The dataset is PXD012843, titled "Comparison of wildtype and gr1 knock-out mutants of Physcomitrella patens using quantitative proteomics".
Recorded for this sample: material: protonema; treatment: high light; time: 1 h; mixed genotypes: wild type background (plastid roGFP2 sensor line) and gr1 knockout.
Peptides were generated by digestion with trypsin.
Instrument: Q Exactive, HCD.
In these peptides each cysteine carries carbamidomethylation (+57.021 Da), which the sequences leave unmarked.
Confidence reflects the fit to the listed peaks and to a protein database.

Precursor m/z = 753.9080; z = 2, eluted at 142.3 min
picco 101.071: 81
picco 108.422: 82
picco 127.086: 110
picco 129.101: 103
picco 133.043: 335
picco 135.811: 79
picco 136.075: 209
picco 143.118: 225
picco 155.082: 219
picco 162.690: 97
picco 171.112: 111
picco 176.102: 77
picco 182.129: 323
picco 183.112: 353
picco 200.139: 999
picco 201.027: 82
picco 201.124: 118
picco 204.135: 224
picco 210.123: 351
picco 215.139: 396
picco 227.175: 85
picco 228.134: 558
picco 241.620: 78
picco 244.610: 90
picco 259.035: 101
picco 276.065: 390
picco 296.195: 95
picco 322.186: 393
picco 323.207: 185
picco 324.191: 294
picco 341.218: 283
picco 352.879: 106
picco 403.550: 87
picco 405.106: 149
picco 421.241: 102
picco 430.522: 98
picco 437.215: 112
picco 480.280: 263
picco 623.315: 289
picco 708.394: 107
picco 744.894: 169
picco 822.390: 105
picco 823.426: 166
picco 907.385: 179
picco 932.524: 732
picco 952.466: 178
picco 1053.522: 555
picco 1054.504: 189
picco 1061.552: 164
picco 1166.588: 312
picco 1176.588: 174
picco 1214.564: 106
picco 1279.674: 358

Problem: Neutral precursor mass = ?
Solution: Mass (neutral) 1505.801 Da, computed as (m/z − 1.00728) × 2.

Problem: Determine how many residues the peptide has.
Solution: 13 amino acid residues.

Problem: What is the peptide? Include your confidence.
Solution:
- QVILTEDVEYLGK (99%)

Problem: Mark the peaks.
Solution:
mz,ion
200.139,a2
228.134,b2
1053.522,y9
215.139,int. LT
1279.674,y11
210.123,b2-H2O
1166.588,y10
324.191,b3-NH3
341.218,b3
480.280,y4
143.118,int. LG-CO
204.135,y2
136.075,Imm-Y
323.207,b3-H2O
952.466,y8
744.894,p-H2O 2+
823.426,y7
171.112,int. LG
708.394,y6
129.101,y1-H2O
227.175,int. IL
101.071,a1

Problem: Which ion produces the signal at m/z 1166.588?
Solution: m/z 1166.588 is assigned as y10, that is, the last 10 residues (LTEDVEYLGK), charge 1+.

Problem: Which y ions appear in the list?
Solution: y2, y4, y6, y7, y8, y9, y10 and y11.

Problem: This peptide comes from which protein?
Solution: Large ribosomal subunit protein bL9c (PHYPA_000220, A0A2K1L6Y2), residues 59 to 71; it is shared, with other genes numbering 3.

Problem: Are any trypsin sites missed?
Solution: None.